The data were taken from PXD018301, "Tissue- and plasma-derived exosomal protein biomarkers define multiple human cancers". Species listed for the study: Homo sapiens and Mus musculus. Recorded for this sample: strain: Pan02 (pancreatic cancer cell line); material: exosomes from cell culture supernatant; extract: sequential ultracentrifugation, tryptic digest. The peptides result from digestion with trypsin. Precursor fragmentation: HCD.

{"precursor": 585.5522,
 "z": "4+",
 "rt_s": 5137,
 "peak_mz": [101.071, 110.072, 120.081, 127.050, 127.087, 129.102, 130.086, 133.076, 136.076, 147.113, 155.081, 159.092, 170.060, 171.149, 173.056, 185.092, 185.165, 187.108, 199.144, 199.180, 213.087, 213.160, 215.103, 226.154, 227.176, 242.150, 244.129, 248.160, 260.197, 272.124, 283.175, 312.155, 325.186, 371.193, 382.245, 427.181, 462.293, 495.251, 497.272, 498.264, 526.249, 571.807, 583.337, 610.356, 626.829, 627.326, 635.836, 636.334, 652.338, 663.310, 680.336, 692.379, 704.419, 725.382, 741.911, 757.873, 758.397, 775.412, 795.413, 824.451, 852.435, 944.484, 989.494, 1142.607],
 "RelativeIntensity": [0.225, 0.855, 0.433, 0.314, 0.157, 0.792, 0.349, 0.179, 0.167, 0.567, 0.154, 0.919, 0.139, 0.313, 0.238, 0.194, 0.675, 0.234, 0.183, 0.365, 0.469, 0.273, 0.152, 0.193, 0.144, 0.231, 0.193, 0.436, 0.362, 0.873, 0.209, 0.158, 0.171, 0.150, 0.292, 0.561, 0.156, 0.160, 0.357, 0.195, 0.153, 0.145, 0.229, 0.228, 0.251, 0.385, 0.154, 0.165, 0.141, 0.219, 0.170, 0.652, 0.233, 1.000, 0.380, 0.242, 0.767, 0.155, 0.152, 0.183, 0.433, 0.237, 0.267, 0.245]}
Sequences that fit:
#1 GPKVDIDVPDVDVHGPDWHLK with an M+1 precursor [0.90]
Mods: none | Chemical formula: C106H160N28O32 | Share of listed intensity explained: 44% | Bond coverage: 13 of 20 | Residues the ladder does not order: G1-P2, P9-V13, P16-D17, W18-H19
Peak labels:
725.382 → b(7)
159.092 → imm(W)
110.072 → imm(H)
129.102 → y(1)-H2O
147.113 → y(1)
427.181 → int(DVPD)
852.435 → y(7)
260.197 → y(2)
497.272 → b(5)
130.086 → y(1)-NH3
382.245 → b(4)
989.494 → y(8)
757.873 → y(13) 2+
583.337 → y(4)
610.356 → b(6)
663.310 → int(PDVDVH)
283.175 → b(3)
824.451 → b(8)
495.251 → y(8) 2+
312.155 → int(DVP)
127.087 → a(2)
155.081 → b(2)
526.249 → int(PDVDV)
795.413 → y(6)